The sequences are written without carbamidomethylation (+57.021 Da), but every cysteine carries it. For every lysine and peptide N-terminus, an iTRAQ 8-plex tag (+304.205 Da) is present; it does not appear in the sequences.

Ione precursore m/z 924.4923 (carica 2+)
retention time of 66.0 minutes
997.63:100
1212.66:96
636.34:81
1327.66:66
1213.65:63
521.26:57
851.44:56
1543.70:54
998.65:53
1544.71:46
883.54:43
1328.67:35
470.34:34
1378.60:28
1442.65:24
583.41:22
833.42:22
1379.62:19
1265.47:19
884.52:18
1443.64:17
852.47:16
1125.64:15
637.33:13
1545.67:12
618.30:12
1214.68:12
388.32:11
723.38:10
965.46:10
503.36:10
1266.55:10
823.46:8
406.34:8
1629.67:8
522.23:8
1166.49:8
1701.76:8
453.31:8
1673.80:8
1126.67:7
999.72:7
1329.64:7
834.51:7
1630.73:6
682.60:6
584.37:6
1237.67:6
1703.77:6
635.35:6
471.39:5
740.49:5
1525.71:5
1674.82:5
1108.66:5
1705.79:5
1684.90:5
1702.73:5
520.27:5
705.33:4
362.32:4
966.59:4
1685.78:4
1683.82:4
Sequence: TDDSQPW(+31.99)VLPVVR
Estimated confidence: 0.90
Monoisotopic mass: 1846.9732 Da | Precursor mass error: -1.7 ppm | Share of listed intensity explained: 81% | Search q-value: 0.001 | From protein: Aspartate aminotransferase, cytoplasmic (Got1, P13221) | Position in protein: 43-55 | Neutral mass: 1846.970 Da | Order taken from the database: P6-W7, P10-V12
Peak annotations: 997.63 (y8), 1212.66 (y10), 636.34 (b3), 1327.66 (y11), 1213.65 (y10 M+1), 521.26 (b2), 851.44 (b5), 998.65 (y8 M+1), 883.54 (y7-17), 1328.67 (y11 M+1), 470.34 (y4), 1378.60 (b9), 1442.65 (y12), 583.41 (y5), 833.42 (b5-18), 1379.62 (b9 M+1), 1265.47 (b8), 884.52 (y7-17 M+1), 1443.64 (y12 M+1), 852.47 (b5 M+1), 1125.64 (y9), 637.33 (b3 M+1), 618.30 (b3-18), 723.38 (b4), 503.36 (b2-18), 1266.55 (b8 M+1), 823.46 (a5), 406.34 (b1), 522.23 (b2 M+1), 1166.49 (b7), 453.31 (y4-17), 1673.80 (b12), 1126.67 (y9 M+1), 682.60 (y6), 584.37 (y5 M+1), 1237.67 (a8), 471.39 (y4 M+1), 1674.82 (b12 M+1), 1108.66 (y9-17), 705.33 (b4-18)

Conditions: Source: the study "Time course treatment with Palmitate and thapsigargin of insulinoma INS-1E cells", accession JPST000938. Sample source (organism): Rattus rattus. Recorded for this sample: material: INS-1E insulinoma cells; strain: INS-1E. Proteins were digested with trypsin. The peptide ions were fragmented by CID; the mass spectrometer was LTQ Orbitrap Velos. Fragment tolerance: 0.5 m/z.